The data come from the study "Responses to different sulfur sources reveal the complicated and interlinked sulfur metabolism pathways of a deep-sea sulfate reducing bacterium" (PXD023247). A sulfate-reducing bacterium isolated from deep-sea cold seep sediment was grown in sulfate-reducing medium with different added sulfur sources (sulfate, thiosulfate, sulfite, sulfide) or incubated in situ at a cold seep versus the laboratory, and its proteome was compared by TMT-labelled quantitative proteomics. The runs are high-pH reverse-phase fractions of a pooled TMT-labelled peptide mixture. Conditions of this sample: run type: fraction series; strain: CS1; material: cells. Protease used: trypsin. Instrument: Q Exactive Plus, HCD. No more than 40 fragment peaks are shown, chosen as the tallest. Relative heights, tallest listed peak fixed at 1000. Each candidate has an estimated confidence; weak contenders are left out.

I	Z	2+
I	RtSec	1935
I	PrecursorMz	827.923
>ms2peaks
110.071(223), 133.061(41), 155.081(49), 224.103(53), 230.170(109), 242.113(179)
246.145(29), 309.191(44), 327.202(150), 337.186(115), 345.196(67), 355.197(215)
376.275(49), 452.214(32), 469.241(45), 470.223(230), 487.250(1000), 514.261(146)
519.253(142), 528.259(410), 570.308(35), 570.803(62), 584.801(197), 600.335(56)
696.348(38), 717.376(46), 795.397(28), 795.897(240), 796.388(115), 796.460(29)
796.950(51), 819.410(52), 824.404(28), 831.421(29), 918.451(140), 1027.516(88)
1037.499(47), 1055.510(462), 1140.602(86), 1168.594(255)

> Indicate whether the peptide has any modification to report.
Yes, the peptide carries a TMT 6/10/11-plex tag on the N-terminus.

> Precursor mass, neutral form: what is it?
Taking the proton mass 1.00728 off the m/z and then multiplying by 2 gives 1653.831 Da.

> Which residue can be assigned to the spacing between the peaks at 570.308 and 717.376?
For a gap of 147.068, the match is phenylalanine (F), with residue mass 147.068.

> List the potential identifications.
[TMT6plex]-DGPAFGGSHIPGSLN [0.99]

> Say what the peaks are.
110.071 is immonium H, 133.061 is y(1), 155.081 is int GP, 224.103 is int PGS-H2O, 230.170 is cleaved tag, 242.113 is int PGS, 246.145 is y(2), 345.196 is b(1), 355.197 is int IPGS, 469.241 is y(5)-H2O, 470.223 is y(5)-NH3, 487.250 is y(5), 519.253 is b(9)-H2O(2+), 528.259 is b(9)(2+), 570.308 is b(4), 584.801 is b(10)(2+), 600.335 is y(6), 696.348 is b(13)-H2O(2+), 717.376 is b(5), 819.410 is prec-NH3(2+), 831.421 is b(7), 918.451 is b(8), 1027.516 is a(9), 1037.499 is b(9)-H2O, 1055.510 is b(9), 1140.602 is a(10), 1168.594 is b(10)

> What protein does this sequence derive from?
MBL fold metallo-hydrolase (E8L03_18580, A0ABX6NJG1), residues 277 to 291; it is shared, with other genes numbering 1.

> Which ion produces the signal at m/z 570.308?
m/z 570.308 = b(4); the first 4 residues (DGPA), charge 1+.

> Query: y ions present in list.
y1, y2, y5 and y6.